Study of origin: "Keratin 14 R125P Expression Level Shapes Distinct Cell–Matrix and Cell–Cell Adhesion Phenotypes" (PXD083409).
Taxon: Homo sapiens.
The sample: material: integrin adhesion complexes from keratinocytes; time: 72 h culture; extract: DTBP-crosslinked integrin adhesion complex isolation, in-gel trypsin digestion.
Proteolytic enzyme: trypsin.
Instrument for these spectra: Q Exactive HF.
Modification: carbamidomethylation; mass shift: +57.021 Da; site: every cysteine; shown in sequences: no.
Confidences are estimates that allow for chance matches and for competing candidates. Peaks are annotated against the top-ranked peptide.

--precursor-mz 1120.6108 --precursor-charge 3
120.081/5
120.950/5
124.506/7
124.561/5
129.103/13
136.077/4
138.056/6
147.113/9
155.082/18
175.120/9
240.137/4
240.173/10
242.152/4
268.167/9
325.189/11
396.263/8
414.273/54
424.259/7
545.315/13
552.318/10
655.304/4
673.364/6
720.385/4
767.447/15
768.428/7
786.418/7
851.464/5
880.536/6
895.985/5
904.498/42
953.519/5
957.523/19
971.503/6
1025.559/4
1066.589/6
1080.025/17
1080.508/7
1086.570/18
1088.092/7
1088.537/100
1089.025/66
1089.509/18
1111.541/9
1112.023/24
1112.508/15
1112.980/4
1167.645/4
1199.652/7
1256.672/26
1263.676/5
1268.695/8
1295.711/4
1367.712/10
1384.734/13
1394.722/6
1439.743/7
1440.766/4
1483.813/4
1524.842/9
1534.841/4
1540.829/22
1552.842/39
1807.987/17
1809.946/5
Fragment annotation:
- y1-H2O, 129.103
- y1, 147.113
- int. GP, 155.082
- b3-H2O, 240.137
- int. LQ, 242.152
- int. GLP, 268.167
- int. GGLP, 325.189
- y4-H2O, 396.263
- y4, 414.273
- int. PGIGV, 424.259
- y5, 545.315
- int. PGIGVQ, 552.318
- b8-H2O, 655.304
- b17(2+), 720.385
- y18-NH3(2+), 895.985
- y18(2+), 904.498
- b11-H2O, 953.519
- y9, 957.523
- y10, 1086.570
- y11, 1199.652
- y12, 1256.672
- b14, 1268.695
- y13-NH3, 1367.712
- y13, 1384.734
- b17, 1439.743
- y14, 1483.813
- a18, 1524.842
- b18-H2O, 1534.841
- y15, 1540.829
- b18, 1552.842
- y18, 1807.987
ID: GSLGATGEIKGPTVGGGLPGIGVQGLEGNLQMPGIK, probability 90%
Modifications: none; Molecular formula: C146H247N41O47S; Calculated mass: 3358.7919 Da; Matched intensity: 51%; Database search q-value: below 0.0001; From protein: Neuroblast differentiation-associated protein AHNAK (AHNAK, Q09666); Organism: Homo sapiens; Residues whose order the peaks leave open: G1-V14, P19-I21, G28-Q31, P33-I35